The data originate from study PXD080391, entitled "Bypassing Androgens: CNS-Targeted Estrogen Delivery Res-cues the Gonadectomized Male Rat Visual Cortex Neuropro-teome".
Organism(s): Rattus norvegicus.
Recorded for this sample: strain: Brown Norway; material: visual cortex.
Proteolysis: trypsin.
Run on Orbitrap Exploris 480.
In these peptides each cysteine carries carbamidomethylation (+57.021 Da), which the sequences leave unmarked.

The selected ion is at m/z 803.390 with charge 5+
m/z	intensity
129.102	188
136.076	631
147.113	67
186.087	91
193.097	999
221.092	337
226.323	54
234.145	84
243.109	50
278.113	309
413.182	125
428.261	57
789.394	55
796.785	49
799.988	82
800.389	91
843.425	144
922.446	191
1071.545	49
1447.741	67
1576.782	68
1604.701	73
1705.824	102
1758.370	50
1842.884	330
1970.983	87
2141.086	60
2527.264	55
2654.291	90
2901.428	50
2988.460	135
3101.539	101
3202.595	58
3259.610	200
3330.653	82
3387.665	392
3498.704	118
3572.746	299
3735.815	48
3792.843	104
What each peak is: 147.113 y1 +K | 234.145 y2 +S | 1447.741 y14 | 1576.782 y15 +E | 1705.824 y16 +E | 1842.884 y17 +H | 1970.983 y18 +K | 2141.086 y20 +GI | 2527.264 y24 | 2901.428 y27 +MDK | 2988.460 y28 +S | 3101.539 y29 +L | 3202.595 y30 +T | 3259.610 y31 +G | 3330.653 y32 +A | 3387.665 y33 +G | 1758.370 y34 2+ +Q | 3572.746 y35 +G | 3735.815 y36 +Y | 3792.843 y37 +G | 221.092 b2 +GY | 278.113 b3 +G | 129.102 y1-H2O | 3498.704 y34-NH3 | 193.097 a2 | 799.988 prec-NH3 5+ | 186.087 int GQ | 243.109 int GQG | 136.076 imm. Y
First choice: GYGYGQGAGTLSMDKGESLGIKHEEAPGHRPTTNPNASK
Confidence: confident
Modified residues: none | Theoretical neutral mass: 4011.9133 Da | Share of listed intensity explained: 84% | Cleavages seen: 20 of 38 | Protein: Cysteine and glycine-rich protein 1 (Csrp1, P47875) | Protein's organism: Rattus norvegicus | Order taken from the database: G1-Y2, M13-K15, G16-L19, G20-I21, A26-A37